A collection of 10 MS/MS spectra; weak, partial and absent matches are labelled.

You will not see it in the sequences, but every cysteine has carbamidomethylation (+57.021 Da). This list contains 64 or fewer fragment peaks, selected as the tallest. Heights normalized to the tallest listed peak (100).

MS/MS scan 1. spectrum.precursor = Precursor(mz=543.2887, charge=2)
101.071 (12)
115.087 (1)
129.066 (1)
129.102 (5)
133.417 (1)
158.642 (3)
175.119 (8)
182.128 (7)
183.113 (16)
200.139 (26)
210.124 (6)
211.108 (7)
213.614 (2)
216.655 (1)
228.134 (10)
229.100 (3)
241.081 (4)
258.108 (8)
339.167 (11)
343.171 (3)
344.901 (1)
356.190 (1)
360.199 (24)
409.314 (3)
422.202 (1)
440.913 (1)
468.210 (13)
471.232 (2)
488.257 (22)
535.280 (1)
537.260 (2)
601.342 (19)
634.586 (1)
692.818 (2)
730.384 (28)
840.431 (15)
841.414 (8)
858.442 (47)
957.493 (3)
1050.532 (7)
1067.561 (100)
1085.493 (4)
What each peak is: {"175.119": "y1 +R", "360.199": "y3 +GQ", "488.257": "y4 +Q", "601.342": "y5 +L", "730.384": "y6 +E", "858.442": "y7 +Q", "228.134": "b2 +QV", "356.190": "b3 +Q", "343.171": "y3-NH3", "471.232": "y4-NH3", "840.431": "y7-H2O", "841.414": "y7-NH3", "210.124": "b2-H2O", "211.108": "b2-NH3", "339.167": "b3-NH3", "468.210": "b4-NH3", "101.071": "a1", "200.139": "a2", "258.108": "int QE"}
Peptide call: QVQELQGQR (99%)
Calculated monoisotopic mass: 1084.5625 Da
Error: +0.3 ppm
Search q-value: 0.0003
Order taken from the database: Q1-V2, G7-Q8

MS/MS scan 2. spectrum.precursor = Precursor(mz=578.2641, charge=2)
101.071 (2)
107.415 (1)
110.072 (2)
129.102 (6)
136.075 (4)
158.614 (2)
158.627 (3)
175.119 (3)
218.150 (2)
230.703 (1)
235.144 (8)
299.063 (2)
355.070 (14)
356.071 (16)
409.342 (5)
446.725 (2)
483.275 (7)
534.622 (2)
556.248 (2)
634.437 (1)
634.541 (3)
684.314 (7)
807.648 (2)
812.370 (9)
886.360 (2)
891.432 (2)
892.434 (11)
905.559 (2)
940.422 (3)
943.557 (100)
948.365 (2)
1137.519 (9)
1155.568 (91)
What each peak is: {"175.119": "y1 +R", "556.248": "y4 +MSY", "684.314": "y5 +Q", "812.370": "y6 +Q", "940.422": "y7 +Q", "101.071": "immonium Q", "136.075": "immonium Y"}
Peptide call: NTQQQMSYR (90%)
Calculated monoisotopic mass: 1154.5139 Da
Error: -0.2 ppm
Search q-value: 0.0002
Order taken from the database: N1-T2, M6-Y8

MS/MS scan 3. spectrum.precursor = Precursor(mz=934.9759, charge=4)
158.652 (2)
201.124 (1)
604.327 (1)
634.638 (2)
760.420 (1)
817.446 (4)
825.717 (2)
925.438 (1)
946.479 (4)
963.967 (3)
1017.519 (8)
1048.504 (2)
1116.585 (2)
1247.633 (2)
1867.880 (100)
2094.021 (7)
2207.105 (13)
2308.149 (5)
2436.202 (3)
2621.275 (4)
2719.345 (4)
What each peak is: {"604.327": "y6", "760.420": "y8 +GV", "817.446": "y9 +G", "946.479": "y10 +E", "1017.519": "y11 +A", "1116.585": "y12 +V", "201.124": "b2 +SL", "2094.021": "b22", "2207.105": "b23 +I", "2308.149": "b24 +T", "2436.202": "b25 +Q", "2621.275": "b27 +GQ"}
Peptide call: SLDGAAAVDSADRSPRPTSAPAITQGQVAEGGVLDASAK (90%)
Calculated monoisotopic mass: 3735.8664 Da
Error: +2.2 ppm
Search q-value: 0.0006
Order taken from the database: S1-L2, D3-A22, G26-Q27, G32-V33, L34-K39

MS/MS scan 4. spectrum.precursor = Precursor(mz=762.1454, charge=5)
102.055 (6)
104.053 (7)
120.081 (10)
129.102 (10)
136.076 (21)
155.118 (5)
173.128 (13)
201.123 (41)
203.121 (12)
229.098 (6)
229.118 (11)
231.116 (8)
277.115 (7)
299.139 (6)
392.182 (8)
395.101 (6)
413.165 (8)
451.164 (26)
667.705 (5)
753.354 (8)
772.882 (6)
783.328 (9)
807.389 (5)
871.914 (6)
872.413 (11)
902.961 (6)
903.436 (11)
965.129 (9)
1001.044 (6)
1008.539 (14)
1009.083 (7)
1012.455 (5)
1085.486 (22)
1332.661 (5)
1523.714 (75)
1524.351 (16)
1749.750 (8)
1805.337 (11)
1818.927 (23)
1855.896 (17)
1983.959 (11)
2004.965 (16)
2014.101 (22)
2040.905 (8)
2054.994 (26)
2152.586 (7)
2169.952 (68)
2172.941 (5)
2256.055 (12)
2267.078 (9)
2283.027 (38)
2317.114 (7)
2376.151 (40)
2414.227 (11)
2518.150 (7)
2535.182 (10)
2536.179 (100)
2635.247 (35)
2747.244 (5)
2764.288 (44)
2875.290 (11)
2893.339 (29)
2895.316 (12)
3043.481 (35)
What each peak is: {"1332.661": "y10", "2004.965": "y16", "2376.151": "y20", "2536.179": "y21 +C", "2635.247": "y22 +V", "2764.288": "y23 +E", "2893.339": "y24 +E", "229.118": "b2 +DI", "392.182": "b3 +Y", "783.328": "b6 +YNN", "129.102": "y1-H2O", "807.389": "y13-H2O++", "2518.150": "y21-H2O", "2747.244": "y23-NH3", "201.123": "a2", "102.055": "immonium E", "104.053": "immonium M", "120.081": "immonium F", "136.076": "immonium Y"}
Peptide call: DIYYNNMEEVCGGEKPYLSPDILEEKHCEFK (90%)
Calculated monoisotopic mass: 3805.6950 Da
Error: -1.2 ppm
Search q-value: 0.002
Order taken from the database: D1-I2, Y4-N6, G12-K15, P16-D21, I22-K31

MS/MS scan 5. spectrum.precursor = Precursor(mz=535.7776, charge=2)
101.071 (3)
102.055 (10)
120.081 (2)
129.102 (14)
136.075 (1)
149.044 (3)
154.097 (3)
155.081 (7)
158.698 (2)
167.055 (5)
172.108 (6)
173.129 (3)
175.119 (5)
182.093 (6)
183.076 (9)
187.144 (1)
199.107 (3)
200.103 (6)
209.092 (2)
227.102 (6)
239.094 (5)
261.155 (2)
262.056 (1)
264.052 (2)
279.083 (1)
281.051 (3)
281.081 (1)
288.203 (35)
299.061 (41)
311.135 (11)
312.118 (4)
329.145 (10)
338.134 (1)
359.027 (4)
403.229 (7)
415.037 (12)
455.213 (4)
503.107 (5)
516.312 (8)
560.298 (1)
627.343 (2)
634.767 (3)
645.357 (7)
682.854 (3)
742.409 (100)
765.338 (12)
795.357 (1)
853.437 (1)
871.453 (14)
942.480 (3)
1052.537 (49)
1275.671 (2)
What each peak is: {"175.119": "y1 +R", "288.203": "y2 +L", "403.229": "y3 +D", "516.312": "y4 +L", "645.357": "y5 +E", "742.409": "y6 +P", "871.453": "y7 +E", "942.480": "y8 +A", "200.103": "b2 +QA", "329.145": "b3 +E", "627.343": "y5-H2O", "853.437": "y7-H2O", "182.093": "b2-H2O", "183.076": "b2-NH3", "311.135": "b3-H2O", "312.118": "b3-NH3", "765.338": "b7-H2O", "101.071": "a1", "172.108": "a2", "199.107": "int EP-CO", "209.092": "int EP-H2O", "227.102": "int EP", "455.213": "int PELD", "102.055": "immonium E"}
Peptide call: QAEPELDLR (99%)
Calculated monoisotopic mass: 1069.5404 Da
Error: +0.2 ppm
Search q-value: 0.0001
Order taken from the database: none

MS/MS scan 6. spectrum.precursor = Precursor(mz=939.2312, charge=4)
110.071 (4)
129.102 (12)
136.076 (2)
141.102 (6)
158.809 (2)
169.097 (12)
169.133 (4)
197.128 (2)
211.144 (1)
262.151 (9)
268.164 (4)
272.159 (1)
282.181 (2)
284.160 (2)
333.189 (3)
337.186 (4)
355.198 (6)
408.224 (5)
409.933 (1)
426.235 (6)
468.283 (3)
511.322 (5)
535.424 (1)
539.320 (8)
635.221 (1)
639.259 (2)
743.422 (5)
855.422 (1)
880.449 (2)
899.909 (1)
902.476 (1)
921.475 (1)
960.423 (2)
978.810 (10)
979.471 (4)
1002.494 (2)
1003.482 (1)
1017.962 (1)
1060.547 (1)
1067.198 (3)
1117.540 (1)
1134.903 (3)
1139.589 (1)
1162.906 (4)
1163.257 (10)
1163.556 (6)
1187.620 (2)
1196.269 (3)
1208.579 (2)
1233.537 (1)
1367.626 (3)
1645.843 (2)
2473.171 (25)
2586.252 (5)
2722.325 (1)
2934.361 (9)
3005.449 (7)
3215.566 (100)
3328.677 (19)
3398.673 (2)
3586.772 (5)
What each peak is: {"262.151": "y2 +SR", "639.259": "y5 +MMD", "1367.626": "y12", "960.423": "y18++", "1208.579": "y24++", "2473.171": "y25 +G", "2586.252": "y26 +L", "978.810": "y29+++ +PNH", "3005.449": "y30 +A", "1002.494": "y30+++", "3215.566": "y32 +PL", "3328.677": "y33 +L", "1162.906": "y35+++ +SA", "921.475": "y37++++ +PV", "169.097": "b2 +AP", "268.164": "b3 +V", "355.198": "b4 +S", "426.235": "b5 +A", "539.320": "b6 +L", "337.186": "b4-H2O", "408.224": "b5-H2O", "141.102": "a2", "511.322": "a6", "169.133": "int PV-CO", "197.128": "int PV", "211.144": "int LP", "272.159": "int SAL", "282.181": "int ALP", "284.160": "int PVS", "468.283": "int PVSAL", "110.071": "immonium H"}
Peptide call: APVSALPLAPNHLGGGAVVLGAESHASKDVAIDMMDSR (90%)
Calculated monoisotopic mass: 3752.8978 Da
Error: -0.6 ppm
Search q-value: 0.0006
Order taken from the database: P7-L8, P10-H12, G15-L20, G21-A26, S27-D33, M34-D36, S37-R38

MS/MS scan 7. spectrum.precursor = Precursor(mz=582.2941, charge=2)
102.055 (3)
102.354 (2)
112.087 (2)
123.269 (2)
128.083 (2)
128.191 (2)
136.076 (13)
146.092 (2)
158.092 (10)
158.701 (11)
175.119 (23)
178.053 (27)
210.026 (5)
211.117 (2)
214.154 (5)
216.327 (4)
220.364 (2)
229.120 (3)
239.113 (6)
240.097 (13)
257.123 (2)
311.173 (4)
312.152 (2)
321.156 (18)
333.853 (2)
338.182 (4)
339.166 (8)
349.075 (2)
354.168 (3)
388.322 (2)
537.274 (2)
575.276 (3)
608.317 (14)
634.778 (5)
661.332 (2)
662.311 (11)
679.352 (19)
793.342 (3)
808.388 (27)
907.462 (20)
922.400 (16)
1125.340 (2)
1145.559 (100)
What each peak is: {"175.119": "y1 +R", "537.274": "y4 +FQS", "608.317": "y5 +A", "679.352": "y6 +A", "808.388": "y7 +E", "907.462": "y8 +V", "257.123": "b2 +QQ", "158.092": "y1-NH3", "661.332": "y6-H2O", "239.113": "b2-H2O", "240.097": "b2-NH3", "338.182": "b3-H2O", "339.166": "b3-NH3", "102.055": "immonium E", "112.087": "immonium R-NH3"}
Peptide call: QQVEAAFQSR (99%)
Calculated monoisotopic mass: 1162.5731 Da
Error: +0.5 ppm
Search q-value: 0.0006
Order taken from the database: F7-S9

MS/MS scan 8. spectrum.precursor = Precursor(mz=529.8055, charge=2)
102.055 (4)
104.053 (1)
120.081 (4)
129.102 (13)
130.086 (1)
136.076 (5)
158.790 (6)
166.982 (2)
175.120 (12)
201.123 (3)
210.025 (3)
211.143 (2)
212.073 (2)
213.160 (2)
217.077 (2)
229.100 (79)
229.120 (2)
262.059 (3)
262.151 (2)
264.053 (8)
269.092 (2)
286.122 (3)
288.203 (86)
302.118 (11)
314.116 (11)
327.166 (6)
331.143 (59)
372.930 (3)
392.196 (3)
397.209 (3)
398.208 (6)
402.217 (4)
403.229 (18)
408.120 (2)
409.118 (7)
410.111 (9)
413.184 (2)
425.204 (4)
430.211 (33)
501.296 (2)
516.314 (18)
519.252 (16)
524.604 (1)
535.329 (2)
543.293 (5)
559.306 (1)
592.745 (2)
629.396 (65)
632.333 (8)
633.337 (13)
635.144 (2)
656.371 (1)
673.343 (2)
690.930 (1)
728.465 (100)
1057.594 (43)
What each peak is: {"175.120": "y1 +R", "288.203": "y2 +I", "403.229": "y3 +D", "516.314": "y4 +I", "629.396": "y5 +I", "501.296": "y8++ +PQF", "430.211": "b4", "543.293": "b5 +I", "656.371": "b6 +I", "413.184": "b4-NH3", "402.217": "a4", "120.081": "immonium F"}
Peptide call: GPQFIIDIR (98%)
Calculated monoisotopic mass: 1057.5920 Da
Error: +4.2 ppm
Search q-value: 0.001
Order taken from the database: P2-F4

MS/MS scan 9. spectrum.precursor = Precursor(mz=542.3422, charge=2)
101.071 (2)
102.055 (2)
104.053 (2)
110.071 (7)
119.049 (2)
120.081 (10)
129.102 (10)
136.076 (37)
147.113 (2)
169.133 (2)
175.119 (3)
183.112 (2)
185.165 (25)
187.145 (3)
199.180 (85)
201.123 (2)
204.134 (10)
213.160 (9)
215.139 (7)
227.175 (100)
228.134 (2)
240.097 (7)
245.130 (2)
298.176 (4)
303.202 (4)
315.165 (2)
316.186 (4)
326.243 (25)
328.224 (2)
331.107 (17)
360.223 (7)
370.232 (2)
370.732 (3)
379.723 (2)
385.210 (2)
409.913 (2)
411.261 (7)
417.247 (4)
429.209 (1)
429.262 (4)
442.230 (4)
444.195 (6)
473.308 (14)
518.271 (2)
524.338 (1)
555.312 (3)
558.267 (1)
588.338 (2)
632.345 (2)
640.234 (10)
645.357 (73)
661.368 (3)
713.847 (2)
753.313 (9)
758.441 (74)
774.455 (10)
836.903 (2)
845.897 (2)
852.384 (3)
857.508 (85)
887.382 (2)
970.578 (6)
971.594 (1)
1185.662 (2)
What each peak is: {"147.113": "y1 +K", "204.134": "y2 +G", "303.202": "y3 +V", "360.223": "y4 +G", "473.308": "y5 +L", "588.338": "y6 +D", "645.357": "y7 +G", "758.441": "y8 +I", "379.723": "y8++", "857.508": "y9 +V", "429.262": "y9++", "227.175": "b2 +LL", "326.243": "b3 +V", "129.102": "y1-H2O", "199.180": "a2", "185.165": "int LV-CO", "213.160": "int LV", "385.210": "int VIGD"}
Peptide call: LLVIGDLGVGK (99%)
Calculated monoisotopic mass: 1082.6699 Da
Error: -0.1 ppm
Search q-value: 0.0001
Order taken from the database: none

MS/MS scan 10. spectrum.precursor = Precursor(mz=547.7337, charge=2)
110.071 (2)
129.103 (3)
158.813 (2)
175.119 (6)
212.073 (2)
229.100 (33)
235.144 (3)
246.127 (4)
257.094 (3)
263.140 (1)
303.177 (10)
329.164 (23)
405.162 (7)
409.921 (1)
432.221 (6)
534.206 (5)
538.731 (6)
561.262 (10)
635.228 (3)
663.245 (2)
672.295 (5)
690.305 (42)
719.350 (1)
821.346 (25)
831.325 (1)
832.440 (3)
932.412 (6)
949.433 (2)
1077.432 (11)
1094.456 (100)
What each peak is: {"175.119": "y1 +R", "303.177": "y2 +Q", "432.221": "y3 +E", "561.262": "y4 +E", "534.206": "b5", "663.245": "b6 +E", "538.731": "parent-H2O++", "1094.456": "parent"}
Peptide call: GMPM(ox)TEEQR (65%); else GM(ox)PMTEEQR (25%)
Too few site-determining ions to place the modification firmly.

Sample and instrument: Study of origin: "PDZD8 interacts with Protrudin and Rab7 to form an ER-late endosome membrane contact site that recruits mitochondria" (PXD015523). The specimen is from Homo sapiens. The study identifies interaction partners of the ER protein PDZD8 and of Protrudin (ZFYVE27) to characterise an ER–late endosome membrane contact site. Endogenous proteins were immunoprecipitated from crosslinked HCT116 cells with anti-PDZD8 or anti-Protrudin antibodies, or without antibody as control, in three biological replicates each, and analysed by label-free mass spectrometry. Digestion was done with trypsin. The peptides were measured on Q Exactive Plus. Processing: isotope clusters collapsed and converted to charge 1; other peaks left as measured.